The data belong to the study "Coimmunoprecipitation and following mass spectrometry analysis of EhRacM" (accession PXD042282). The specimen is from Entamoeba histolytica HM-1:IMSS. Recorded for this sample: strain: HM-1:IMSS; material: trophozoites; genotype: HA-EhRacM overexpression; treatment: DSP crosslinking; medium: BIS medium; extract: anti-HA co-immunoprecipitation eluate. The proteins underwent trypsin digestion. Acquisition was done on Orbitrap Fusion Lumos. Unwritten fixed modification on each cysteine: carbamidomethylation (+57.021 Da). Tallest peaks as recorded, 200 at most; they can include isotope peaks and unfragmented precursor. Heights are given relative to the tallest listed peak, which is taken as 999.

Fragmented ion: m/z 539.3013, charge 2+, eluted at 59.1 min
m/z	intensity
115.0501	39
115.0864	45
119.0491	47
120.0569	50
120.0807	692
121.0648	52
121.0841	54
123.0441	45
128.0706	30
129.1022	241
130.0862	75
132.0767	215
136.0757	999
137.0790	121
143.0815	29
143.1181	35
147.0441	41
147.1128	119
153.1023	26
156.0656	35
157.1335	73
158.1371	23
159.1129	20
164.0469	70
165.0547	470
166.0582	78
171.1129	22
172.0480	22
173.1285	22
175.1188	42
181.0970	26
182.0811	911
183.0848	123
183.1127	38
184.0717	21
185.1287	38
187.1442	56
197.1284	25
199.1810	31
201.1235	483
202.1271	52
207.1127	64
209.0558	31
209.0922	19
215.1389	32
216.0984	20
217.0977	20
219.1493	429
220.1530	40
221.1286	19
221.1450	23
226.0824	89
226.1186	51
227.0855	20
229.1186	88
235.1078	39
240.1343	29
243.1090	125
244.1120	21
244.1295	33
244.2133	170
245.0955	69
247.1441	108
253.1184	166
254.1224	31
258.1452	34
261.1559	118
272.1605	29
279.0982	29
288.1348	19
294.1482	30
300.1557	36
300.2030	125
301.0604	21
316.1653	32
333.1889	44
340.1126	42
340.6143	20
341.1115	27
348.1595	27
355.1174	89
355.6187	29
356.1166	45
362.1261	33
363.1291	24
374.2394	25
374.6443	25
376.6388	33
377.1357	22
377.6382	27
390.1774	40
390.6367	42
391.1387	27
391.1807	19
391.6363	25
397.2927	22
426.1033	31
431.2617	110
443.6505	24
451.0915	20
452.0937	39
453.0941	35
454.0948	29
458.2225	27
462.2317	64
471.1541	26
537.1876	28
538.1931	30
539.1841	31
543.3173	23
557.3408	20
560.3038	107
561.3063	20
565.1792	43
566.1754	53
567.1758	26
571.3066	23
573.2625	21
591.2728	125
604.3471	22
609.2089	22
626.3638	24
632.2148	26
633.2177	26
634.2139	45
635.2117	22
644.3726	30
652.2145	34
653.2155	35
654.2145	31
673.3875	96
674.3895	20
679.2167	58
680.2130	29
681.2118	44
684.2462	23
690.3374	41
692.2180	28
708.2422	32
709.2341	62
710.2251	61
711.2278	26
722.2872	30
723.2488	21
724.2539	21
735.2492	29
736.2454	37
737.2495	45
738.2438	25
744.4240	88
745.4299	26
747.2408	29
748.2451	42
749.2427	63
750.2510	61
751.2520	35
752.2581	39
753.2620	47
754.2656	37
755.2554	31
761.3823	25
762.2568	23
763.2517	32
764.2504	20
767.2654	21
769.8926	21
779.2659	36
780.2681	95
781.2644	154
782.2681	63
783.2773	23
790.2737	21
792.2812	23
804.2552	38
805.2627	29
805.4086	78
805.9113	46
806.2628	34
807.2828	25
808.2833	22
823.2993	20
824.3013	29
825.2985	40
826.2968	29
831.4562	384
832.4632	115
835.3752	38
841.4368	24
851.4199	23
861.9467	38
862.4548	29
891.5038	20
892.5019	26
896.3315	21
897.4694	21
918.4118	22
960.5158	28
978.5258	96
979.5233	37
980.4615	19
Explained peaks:
y1: 147.1128
y2: 261.1559
y3: 374.2394
y4: 431.2617
y5: 560.3038
y6: 673.3875
y7: 744.4240
y8: 831.4562
y9: 978.5258
b2: 247.1441
y1-H2O: 129.1022
y1-NH3: 130.0862
y2-NH3: 244.1295
y9-H2O: 960.5158
b3-H2O: 316.1653
a2: 219.1493
internal-SAL: 272.1605
internal-LEG: 300.1557
F immonium: 120.0807
F immonium isotope: 121.0841
a2 isotope: 220.1530
y5 isotope: 561.3063
y6 isotope: 674.3895
y7 isotope: 745.4299
y8 isotope: 832.4632
y9 isotope: 979.5233
Interpretation: VFSALEGLNK (99%)
Elemental formula: C49H80N12O15
Explained intensity: 24%
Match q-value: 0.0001
Protein match: Uncharacterized protein (EHI_035820, C4LY09)
Protein positions: 65-74
Organism: Entamoeba histolytica
Neutral mass: 1076.588 Da